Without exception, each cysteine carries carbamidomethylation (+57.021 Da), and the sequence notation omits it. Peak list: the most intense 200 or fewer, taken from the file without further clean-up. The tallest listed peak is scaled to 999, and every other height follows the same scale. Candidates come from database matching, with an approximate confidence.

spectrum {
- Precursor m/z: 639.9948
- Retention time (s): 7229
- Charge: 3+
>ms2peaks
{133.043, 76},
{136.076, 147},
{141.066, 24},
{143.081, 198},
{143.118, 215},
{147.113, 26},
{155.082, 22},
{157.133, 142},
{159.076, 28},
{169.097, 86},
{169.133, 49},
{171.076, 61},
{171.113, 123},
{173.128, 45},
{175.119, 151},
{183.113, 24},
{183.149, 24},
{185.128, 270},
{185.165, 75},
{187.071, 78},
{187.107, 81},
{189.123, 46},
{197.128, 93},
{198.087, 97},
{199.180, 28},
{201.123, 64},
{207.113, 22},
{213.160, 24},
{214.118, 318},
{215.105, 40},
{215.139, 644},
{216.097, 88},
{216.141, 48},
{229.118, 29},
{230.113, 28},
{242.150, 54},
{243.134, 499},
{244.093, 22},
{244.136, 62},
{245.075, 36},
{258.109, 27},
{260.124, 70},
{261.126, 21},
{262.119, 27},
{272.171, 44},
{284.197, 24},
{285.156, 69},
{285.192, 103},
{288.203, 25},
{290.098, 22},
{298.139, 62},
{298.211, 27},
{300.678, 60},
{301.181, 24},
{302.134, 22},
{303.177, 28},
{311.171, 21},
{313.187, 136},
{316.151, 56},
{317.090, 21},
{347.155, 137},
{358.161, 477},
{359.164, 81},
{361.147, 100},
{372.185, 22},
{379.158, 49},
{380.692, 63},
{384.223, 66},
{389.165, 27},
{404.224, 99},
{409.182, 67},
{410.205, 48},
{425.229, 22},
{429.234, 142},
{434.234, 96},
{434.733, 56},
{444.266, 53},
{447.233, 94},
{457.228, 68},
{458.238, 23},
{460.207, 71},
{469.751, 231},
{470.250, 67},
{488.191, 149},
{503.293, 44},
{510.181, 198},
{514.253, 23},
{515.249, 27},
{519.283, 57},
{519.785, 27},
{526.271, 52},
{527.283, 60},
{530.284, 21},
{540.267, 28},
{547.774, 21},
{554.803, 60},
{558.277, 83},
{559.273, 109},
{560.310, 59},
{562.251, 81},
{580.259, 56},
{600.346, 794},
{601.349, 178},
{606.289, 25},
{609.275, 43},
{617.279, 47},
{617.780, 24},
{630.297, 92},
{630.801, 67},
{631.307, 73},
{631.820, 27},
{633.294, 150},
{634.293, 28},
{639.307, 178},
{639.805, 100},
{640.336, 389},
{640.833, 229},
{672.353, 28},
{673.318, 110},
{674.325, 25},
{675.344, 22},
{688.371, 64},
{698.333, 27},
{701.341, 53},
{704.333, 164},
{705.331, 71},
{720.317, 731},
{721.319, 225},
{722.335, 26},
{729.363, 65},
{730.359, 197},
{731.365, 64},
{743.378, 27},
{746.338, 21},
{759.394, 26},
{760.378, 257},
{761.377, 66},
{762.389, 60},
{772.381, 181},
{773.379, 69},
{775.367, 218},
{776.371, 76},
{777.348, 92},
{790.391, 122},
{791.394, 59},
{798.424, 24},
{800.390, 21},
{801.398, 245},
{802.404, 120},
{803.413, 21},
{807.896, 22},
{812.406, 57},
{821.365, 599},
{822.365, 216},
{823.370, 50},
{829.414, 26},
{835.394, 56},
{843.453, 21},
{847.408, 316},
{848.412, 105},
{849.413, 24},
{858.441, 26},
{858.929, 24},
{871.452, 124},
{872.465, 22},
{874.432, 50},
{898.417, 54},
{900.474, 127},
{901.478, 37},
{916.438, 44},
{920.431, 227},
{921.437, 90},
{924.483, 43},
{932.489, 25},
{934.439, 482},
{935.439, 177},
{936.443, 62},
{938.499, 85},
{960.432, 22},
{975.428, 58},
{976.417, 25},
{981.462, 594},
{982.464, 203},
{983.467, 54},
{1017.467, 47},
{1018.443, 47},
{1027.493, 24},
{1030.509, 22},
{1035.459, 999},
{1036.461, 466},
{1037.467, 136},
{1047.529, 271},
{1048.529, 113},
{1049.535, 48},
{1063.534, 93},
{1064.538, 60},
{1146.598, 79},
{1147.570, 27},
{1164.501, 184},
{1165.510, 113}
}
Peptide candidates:
  AAAVASSDVVLSSCPVTQR (99%)
Calculated mass: 1916.9626 Da | Precursor mass error: -0.0 ppm | Backbone bonds with an ion: 15 of 18 | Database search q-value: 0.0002 | Precursor neutral mass: 1916.963 Da | Order not fixed by the main ion series: S6-D8
Explained peaks: 600.346: y5, 934.439: y8, 214.118: b3, 847.408: y7, 1047.529: y9, 760.378: y6, 143.081: b2, 772.381: b9, 601.349: y5 13C, 935.439: y8 13C, 175.119: y1, 313.187: b4, 871.452: b10, 1048.529: y9 13C, 673.318: b8, 848.412: y7 13C, 285.192: a4, 404.224: y3, 1146.598: y10, 133.043: Imm-C(cam), 773.379: b9 13C, 761.377: y6 13C, 384.223: b5, 380.692: y6^2, 936.443: y8 13C2, 300.678: y5^2, 242.150: int(AAV), 1049.535: y9 13C2, 503.293: y4, 916.438: y8-H2O, 303.177: y2, 389.165: int(SSDV), 674.325: b8 13C, 301.181: y5^2 13C, 849.413: y7 13C2, 302.134: int(SDV), 1030.509: y9-NH3, 290.098: int(SSD), 843.453: a10

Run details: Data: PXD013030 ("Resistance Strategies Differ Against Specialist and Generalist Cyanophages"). Conditions of this sample: organism: Synechococcus; treatment: uninfected. The peptides result from digestion with trypsin. Spectra were acquired by HCD fragmentation; the instrument was Q Exactive.